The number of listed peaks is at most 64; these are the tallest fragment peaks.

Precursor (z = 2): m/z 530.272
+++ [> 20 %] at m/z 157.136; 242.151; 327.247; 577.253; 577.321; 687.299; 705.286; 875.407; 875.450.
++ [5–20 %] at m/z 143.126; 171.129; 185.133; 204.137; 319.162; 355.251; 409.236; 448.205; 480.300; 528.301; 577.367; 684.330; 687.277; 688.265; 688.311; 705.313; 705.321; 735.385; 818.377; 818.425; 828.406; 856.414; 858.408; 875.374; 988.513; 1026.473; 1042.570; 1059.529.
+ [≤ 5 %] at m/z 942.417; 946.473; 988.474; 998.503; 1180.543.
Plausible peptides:
1) ALGLQEEDGK | 0.99
Mods: none | Molecular formula: C44H74N12O18 | Matched intensity: 62% | Backbone bonds with an ion: 8 of 9 | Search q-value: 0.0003 | Observed mass: 1058.529 Da | Residues whose order the peaks leave open: G9-K10
Peaks accounted for: a2 (157.136), b2 (185.133), y2 (204.137), b3 (242.151), y3 (319.162), a4 (327.247), b4 (355.251), y4 (448.205), y5 (577.253), y6-H2O (687.299), y6-NH3 (688.265), y6-H2O 13C (688.311), y6 (705.313), y7 (818.377), b8 (856.414), y8-NH3 (858.408), y8 (875.407), y9 (988.513), prec (1059.529)

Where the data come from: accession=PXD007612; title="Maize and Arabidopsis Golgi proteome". The study covers Arabidopsis thaliana and Zea mays. The study compares the proteomes of ER and Golgi membranes isolated by flotation centrifugation from etiolated maize coleoptiles and young Arabidopsis leaves, focusing on cell wall synthesis enzymes. Maize Golgi membranes were further separated by free-flow electrophoresis into fractions to examine how the proteins are distributed across them. Digestion: trypsin. MS instrument: TripleTOF 5600.